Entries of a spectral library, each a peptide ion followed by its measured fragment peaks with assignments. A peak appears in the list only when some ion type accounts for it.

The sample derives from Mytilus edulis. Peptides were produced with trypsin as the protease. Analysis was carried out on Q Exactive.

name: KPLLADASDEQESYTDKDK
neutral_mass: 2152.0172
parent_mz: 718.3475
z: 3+
msms:
  - [258.108, 20, "internal-ADA"]
  - [321.226, 21, "b3-H2O+"]
  - [390.232, 34, "y3+"]
  - [452.322, 17, "b4+"]
  - [606.308, 31, "y5+"]
  - [769.375, 28, "y6+"]
  - [796.454, 24, "b8+"]
  - [856.410, 100, "y7+"]
  - [911.477, 60, "b9+"]
  - [964.447, 31, "y17++"]
  - [985.444, 71, "y8+"]
  - [1096.470, 29, "y9-NH3+"]
  - [1357.589, 25, "y11+"]
P(correct): 0.99

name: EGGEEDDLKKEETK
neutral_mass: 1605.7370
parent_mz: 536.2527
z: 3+
msms:
  - [129.102, 100, "y1-H2O+"]
  - [130.086, 31, "y1-NH3+"]
  - [147.112, 52, "y1+"]
  - [159.076, 17, "a2+"]
  - [169.061, 46, "b2-H2O+"]
  - [187.071, 44, "b2+"]
  - [248.160, 42, "y2+"]
  - [258.144, 20, "internal-KE"]
  - [438.263, 33, "y7++"]
  - [495.775, 21, "y8++"]
  - [506.245, 24, "y4+"]
  - [553.287, 24, "y9++"]
  - [608.805, 42, "y10-H2O++"]
  - [616.328, 13, "y5-H2O+"]
  - [617.810, 41, "y10++"]
  - [634.338, 45, "y5+"]
  - [673.328, 31, "y11-H2O++"]
  - [710.843, 15, "y12++"]
  - [711.345, 15, "y12++ isotope"]
  - [739.355, 15, "y13++"]
  - [762.432, 26, "y6+"]
P(correct): 0.99

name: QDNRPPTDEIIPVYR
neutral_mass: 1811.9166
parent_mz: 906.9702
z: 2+
msms:
  - [136.075, 7, "imm(Y)"]
  - [175.118, 30, "y1+"]
  - [271.152, 4, "internal-NR"]
  - [496.228, 5, "b4-H2O+"]
  - [497.211, 4, "b4-NH3+"]
  - [514.235, 16, "b4+"]
  - [517.278, 9, "y4-NH3+"]
  - [534.302, 24, "y4+"]
  - [650.349, 25, "y11++"]
  - [785.420, 96, "y13++"]
  - [889.525, 38, "y7+"]
  - [897.966, 30, "p-H2O++"]
  - [898.455, 100, "p-NH3++"]
  - [924.409, 27, "b8+"]
  - [1053.471, 7, "b9+"]
  - [1166.561, 7, "b10+"]
  - [1202.641, 8, "y10+"]
  - [1251.631, 6, "a11+"]
  - [1279.627, 22, "b11+"]
  - [1299.694, 66, "y11+"]
  - [1638.827, 6, "b14+"]
P(correct): 0.99

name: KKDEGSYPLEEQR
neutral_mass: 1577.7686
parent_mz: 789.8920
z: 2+
msms:
  - [136.076, 14, "imm(Y)"]
  - [175.119, 10, "y1+"]
  - [303.176, 45, "y2+"]
  - [725.846, 46, "y12++"]
  - [754.364, 16, "y6-NH3+"]
  - [771.406, 98, "y6+"]
  - [781.385, 17, "p-NH3++"]
  - [808.382, 15, "b7+"]
  - [1021.496, 15, "y8+"]
  - [1078.514, 52, "y9+"]
  - [1207.553, 87, "y10+"]
  - [1322.561, 100, "y11+"]
P(correct): 0.99